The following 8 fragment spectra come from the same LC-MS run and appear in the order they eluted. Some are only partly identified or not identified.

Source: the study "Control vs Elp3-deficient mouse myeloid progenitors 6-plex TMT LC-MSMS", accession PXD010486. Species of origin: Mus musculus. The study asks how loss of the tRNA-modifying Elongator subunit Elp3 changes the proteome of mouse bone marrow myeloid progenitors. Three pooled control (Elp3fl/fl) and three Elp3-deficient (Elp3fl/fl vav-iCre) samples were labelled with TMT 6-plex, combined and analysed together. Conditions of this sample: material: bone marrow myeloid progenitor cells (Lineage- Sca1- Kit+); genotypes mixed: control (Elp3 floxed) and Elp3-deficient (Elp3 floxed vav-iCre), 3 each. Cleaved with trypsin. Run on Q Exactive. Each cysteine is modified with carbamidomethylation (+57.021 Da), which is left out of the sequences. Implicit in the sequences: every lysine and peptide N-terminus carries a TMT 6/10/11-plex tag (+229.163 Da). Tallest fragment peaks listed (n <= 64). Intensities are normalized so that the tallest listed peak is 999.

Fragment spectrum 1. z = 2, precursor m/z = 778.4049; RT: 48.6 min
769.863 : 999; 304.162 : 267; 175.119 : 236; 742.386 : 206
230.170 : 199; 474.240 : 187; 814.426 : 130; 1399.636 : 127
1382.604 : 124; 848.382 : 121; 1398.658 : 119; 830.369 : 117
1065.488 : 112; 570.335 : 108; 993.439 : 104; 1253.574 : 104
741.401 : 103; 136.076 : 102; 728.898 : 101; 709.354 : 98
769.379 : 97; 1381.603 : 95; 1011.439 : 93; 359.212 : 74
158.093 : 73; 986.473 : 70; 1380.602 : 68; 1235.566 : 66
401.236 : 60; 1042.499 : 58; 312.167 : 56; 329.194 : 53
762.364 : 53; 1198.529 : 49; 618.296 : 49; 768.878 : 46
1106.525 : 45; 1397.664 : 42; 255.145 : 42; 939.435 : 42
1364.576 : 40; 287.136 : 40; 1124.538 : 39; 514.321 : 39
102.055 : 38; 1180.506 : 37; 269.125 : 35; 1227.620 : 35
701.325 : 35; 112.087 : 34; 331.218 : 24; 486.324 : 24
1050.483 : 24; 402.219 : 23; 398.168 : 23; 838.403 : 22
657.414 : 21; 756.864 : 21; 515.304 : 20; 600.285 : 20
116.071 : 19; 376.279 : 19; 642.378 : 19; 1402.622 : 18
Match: GGGLGQGVQ[Deamidated]GDAGPR
Chance of being right: 0.60
Neutral mass: 1554.795 Da
Identified fragments: 175.12 y1, 329.19 y3, 701.33 y7, 1042.50 y11, 401.24 b3, 514.32 b4, 1227.62 b12, 158.09 y1-NH3, 255.15 y2-NH3, 312.17 y3-NH3, 486.32 a4, 112.09 Imm-R-NH3, 230.17 whole tag

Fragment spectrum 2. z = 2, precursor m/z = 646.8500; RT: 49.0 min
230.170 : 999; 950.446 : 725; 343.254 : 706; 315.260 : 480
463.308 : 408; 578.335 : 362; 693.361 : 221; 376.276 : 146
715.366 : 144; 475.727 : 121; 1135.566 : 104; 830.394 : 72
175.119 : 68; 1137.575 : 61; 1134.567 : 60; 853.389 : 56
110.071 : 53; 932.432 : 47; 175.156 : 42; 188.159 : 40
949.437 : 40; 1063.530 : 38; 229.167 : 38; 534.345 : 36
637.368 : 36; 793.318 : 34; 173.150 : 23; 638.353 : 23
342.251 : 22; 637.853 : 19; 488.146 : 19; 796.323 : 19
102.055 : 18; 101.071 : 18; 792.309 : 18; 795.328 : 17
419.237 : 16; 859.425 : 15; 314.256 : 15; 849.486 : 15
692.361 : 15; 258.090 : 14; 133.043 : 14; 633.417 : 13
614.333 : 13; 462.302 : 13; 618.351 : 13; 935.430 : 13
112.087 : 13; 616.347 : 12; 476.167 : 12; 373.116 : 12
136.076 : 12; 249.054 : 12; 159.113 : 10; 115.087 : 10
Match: IPCN[Deamidated]DSK
Chance of being right: 0.99
Precursor error: +0.5 ppm; Share of listed intensity explained: 81%; Neutral mass: 1291.685 Da
Identified fragments: 376.28 y1, 463.31 y2, 578.34 y3, 693.36 y4, 853.39 y5, 950.45 y6, 475.73 y6++, 343.25 b1, 715.37 b4, 830.39 b5, 932.43 y6-H2O, 315.26 a1, 258.09 int(PC), 373.12 int(PCN[Deamidated]), 488.15 int(PCN[Deamidated]D), 133.04 Imm-C(cam), 230.17 whole tag

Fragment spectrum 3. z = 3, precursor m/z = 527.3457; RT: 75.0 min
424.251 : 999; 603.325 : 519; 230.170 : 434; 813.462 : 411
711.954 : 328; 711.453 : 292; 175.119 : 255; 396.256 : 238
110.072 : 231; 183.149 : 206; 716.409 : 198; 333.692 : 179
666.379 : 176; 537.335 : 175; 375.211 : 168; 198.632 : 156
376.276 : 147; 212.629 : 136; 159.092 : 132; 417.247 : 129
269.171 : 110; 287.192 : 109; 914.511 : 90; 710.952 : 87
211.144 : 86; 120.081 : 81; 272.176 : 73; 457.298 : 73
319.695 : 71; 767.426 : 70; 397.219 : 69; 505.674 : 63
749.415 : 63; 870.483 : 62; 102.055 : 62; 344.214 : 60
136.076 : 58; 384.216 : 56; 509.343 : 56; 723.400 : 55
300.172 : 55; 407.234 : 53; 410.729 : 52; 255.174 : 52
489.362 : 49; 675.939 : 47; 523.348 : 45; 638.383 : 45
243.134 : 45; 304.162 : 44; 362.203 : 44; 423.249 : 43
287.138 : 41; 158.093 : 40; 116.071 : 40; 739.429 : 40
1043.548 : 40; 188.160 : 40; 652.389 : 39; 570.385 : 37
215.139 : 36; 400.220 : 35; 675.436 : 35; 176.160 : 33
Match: NLIKEFK as its M+1 isotope
Chance of being right: 0.75
Neutral mass: 1579.015 Da (M+1 peak)
Identified fragments: 376.28 y1, 523.35 y2, 652.39 y3, 344.21 b1, 457.30 b2, 570.39 b3, 102.06 Imm-E, 120.08 Imm-F, 230.17 whole tag

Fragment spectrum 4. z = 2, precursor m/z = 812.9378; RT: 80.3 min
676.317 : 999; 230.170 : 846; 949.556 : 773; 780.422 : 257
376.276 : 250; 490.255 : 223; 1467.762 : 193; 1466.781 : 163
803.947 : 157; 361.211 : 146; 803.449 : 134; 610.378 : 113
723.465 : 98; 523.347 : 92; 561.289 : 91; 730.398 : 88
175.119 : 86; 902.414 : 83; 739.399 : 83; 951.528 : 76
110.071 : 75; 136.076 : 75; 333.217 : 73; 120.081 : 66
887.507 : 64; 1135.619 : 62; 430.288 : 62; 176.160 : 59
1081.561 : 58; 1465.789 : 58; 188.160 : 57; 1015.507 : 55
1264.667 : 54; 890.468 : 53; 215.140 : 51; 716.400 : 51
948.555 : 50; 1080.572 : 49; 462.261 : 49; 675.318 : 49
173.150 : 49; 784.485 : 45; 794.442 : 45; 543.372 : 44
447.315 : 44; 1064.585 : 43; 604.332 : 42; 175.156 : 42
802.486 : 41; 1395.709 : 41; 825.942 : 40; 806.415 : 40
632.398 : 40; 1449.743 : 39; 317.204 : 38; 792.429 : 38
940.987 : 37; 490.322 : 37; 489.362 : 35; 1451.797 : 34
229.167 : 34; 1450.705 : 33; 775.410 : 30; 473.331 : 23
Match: MEADPELSKF
Chance of being right: 0.99
Precursor error: +1.6 ppm; Share of listed intensity explained: 56%; Neutral mass: 1623.861 Da; Cleavage: one end was not made by the enzyme
Identified fragments: 523.35 y2, 610.38 y3, 723.47 y4, 949.56 y6, 1064.59 y7, 1135.62 y8, 1264.67 y9, 361.21 b1, 490.26 b2, 561.29 b3, 676.32 b4, 902.41 b6, 1015.51 b7, 730.40 b9++, 333.22 a1, 462.26 a2, 120.08 Imm-F, 230.17 whole tag

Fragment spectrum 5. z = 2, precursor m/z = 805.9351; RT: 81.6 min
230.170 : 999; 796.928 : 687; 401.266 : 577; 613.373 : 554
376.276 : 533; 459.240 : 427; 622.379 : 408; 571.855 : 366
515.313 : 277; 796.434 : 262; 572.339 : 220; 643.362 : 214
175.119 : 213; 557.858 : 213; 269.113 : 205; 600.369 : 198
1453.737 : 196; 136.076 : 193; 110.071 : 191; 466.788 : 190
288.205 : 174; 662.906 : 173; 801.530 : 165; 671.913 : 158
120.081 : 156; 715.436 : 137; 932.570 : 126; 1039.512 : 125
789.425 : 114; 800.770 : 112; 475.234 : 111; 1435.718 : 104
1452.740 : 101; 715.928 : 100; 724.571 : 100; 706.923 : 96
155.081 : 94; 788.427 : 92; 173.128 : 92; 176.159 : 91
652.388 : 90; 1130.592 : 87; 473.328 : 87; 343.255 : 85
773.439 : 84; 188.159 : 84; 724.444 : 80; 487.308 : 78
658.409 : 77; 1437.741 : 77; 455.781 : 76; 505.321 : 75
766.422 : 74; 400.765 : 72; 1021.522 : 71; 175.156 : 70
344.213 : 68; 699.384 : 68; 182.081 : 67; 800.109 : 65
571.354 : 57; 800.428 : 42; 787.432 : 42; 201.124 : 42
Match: NDIAW[Oxidation]NFEK
Chance of being right: 0.75
Neutral mass: 1609.856 Da
Identified fragments: 376.28 y1, 505.32 y2, 652.39 y3, 344.21 b1, 459.24 b2, 643.36 b4, 487.31 y2-H2O, 1021.52 y6-H2O, 796.93 p-H2O++, 120.08 Imm-F, 230.17 whole tag

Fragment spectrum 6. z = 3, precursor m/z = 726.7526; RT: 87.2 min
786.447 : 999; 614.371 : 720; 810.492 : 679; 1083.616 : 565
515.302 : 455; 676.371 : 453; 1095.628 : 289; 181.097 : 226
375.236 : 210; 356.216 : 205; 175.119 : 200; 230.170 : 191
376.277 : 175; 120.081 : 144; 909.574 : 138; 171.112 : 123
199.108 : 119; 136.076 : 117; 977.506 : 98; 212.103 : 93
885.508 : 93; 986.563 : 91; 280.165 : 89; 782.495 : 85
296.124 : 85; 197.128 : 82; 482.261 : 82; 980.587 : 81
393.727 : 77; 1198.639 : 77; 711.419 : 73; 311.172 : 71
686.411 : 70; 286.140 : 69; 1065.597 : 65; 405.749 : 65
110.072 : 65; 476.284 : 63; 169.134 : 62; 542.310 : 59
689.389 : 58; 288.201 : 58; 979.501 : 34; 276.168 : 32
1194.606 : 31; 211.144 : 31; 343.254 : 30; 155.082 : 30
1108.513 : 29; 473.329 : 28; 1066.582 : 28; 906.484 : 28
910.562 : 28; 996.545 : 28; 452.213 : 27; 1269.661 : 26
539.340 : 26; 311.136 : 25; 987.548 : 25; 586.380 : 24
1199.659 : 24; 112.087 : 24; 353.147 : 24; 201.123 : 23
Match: LGDVPVVADPTVPNVTVTR
Chance of being right: 0.99
Precursor error: +4.6 ppm; Share of listed intensity explained: 79%; Neutral mass: 2177.236 Da; Cleavage: one end was not made by the enzyme
Identified fragments: 175.12 y1, 276.17 y2, 375.24 y3, 476.28 y4, 689.39 y6, 786.45 y7, 393.73 y7++, 885.51 y8, 986.56 y9, 1083.62 y10, 542.31 y10++, 1198.64 y11, 343.25 b1, 515.30 b3, 614.37 b4, 711.42 b5, 810.49 b6, 980.59 b8, 1095.63 b9, 1065.60 y10-H2O, 1066.58 y10-NH3, 676.37 y13-NH3++, 586.38 a4, 782.50 a6, 169.13 int(VP-CO), 171.11 int(VA), 181.10 int(PT-H2O), 197.13 int(VP), 199.11 int(PT), 201.12 int(TV), 212.10 int(PN), 286.14 int(VAD), 311.17 int(VPN), 482.26 int(PVVAD), 112.09 Imm-R-NH3, 230.17 whole tag

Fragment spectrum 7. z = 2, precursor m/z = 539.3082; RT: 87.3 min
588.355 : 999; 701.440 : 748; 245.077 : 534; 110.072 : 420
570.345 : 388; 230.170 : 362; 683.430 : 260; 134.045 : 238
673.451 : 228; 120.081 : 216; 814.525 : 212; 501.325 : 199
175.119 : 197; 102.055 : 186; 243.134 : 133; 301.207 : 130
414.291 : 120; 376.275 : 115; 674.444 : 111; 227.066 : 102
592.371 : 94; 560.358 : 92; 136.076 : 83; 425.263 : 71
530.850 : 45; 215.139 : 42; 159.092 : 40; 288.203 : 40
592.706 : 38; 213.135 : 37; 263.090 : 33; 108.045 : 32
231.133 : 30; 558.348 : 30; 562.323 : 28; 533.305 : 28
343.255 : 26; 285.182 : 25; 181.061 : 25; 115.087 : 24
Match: ALSSILED as its M+1 isotope
Chance of being right: 0.99
Share of listed intensity explained: 69%; Neutral mass: 1076.602 Da (M+1 peak)
Identified fragments: 134.05 y1, 263.09 y2, 301.21 b1, 414.29 b2, 501.33 b3, 588.36 b4, 701.44 b5, 814.53 b6, 245.08 y2-H2O, 570.35 b4-H2O, 683.43 b5-H2O, 560.36 a4, 215.14 int(LE-CO), 243.13 int(LE), 102.06 Imm-E, 230.17 whole tag

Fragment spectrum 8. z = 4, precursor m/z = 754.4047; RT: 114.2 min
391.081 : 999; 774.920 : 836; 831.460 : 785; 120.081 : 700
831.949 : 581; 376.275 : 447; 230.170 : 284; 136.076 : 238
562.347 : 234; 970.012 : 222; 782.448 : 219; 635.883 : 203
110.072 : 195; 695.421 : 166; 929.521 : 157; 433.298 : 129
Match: GLPYKATEN[Deamidated]DIYNFFSPLNPVR
Chance of being right: 0.75
Neutral mass: 3013.590 Da
Identified fragments: 695.42 y6, 782.45 y7, 929.52 y8, 774.92 b10++, 831.46 b11++, 970.01 b13++, 120.08 Imm-F, 136.08 Imm-Y, 230.17 whole tag